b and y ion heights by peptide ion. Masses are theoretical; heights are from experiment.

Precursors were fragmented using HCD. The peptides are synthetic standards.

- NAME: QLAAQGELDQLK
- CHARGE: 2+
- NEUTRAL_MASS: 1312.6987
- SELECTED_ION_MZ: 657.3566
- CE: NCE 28
m/z=147.113, I=19 "y1"
m/z=242.150, I=51 "b2"
m/z=260.197, I=13 "y2"
m/z=313.187, I=31 "b3"
m/z=384.224, I=17 "b4"
m/z=388.255, I=8 "y3"
m/z=465.748, I=11 "y8++"
m/z=501.267, I=10 "y9++"
m/z=503.282, I=16 "y4"
m/z=512.283, I=6 "b5"
m/z=536.785, I=3 "y10++"
m/z=593.327, I=3 "y11++"
m/z=616.366, I=19 "y5"
m/z=698.347, I=3 "b7"
m/z=745.409, I=11 "y6"
m/z=802.430, I=100 "y7"
m/z=926.458, I=5 "b9"
m/z=930.489, I=32 "y8"
m/z=1001.526, I=36 "y9"
m/z=1072.563, I=69 "y10"
m/z=1167.600, I=4 "b11"

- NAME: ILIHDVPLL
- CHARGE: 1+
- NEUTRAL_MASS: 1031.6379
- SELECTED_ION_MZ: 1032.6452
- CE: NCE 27
m/z=477.318, I=10 "b4"
m/z=592.345, I=60 "b5"
m/z=691.414, I=100 "b6"
m/z=693.393, I=12 "y6"
m/z=788.466, I=6 "b7"
m/z=901.551, I=10 "b8"

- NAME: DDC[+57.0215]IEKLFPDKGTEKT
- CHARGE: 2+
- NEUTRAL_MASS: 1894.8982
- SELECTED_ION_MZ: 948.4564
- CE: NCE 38
m/z=231.061, I=16 "b2"
m/z=248.160, I=17 "y2"
m/z=377.203, I=4 "y3"
m/z=391.092, I=100 "b3"
m/z=478.251, I=4 "y4"
m/z=504.176, I=14 "b4"
m/z=535.272, I=10 "y5"
m/z=633.218, I=9 "b5"
m/z=663.367, I=21 "y6"
m/z=761.313, I=2 "b6"
m/z=778.394, I=4 "y7"
m/z=874.398, I=17 "b7"
m/z=875.447, I=32 "y8"
m/z=1021.466, I=7 "b8"
m/z=1022.515, I=13 "y9"
m/z=1135.599, I=6 "y10"
m/z=1233.546, I=2 "b10"
m/z=1263.694, I=5 "y11"
m/z=1392.737, I=3 "y12"